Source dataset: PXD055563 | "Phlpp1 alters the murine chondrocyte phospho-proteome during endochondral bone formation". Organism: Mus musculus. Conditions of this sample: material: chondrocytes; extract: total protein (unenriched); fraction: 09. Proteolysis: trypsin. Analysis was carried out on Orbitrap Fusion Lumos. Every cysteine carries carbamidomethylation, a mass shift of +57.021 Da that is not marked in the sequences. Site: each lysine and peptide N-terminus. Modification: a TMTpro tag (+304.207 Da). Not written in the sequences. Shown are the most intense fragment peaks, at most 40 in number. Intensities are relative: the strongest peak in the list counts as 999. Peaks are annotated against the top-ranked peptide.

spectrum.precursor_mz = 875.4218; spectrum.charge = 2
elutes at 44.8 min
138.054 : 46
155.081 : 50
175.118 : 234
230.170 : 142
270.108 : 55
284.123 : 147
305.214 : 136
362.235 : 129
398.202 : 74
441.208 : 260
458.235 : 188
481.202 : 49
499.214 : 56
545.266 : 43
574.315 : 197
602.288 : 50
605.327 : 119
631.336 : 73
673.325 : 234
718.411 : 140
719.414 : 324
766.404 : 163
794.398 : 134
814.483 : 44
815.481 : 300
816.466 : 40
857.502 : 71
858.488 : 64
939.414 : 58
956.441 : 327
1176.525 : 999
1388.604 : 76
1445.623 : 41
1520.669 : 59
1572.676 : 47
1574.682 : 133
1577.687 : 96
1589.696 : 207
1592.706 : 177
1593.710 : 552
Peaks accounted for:
y12 1176.525
y10 956.441
y4-NH3 441.208
y7 673.325
y1 175.118
b3 574.315
y4 458.235
a5 766.404
internal-PGE 284.123
intact tag 305.214
b5 794.398
b1 362.235
y14 1388.604
b4 631.336
y10-NH3 939.414
internal-PGEAGS 499.214
internal-PDG 270.108
internal-PG 155.081
y6 602.288
y5 545.266
Candidate: GPDGYPGEAGSPGER (0.99)
PTMs: only the fixed ones | Monoisotopic mass: 1748.8290 Da | Explained intensity: 57% | Bonds covered: 9 of 14 | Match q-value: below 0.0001 | Measured neutral mass: 1748.829 Da | Order taken from the database: P2-D3, P6-E8, P12-E14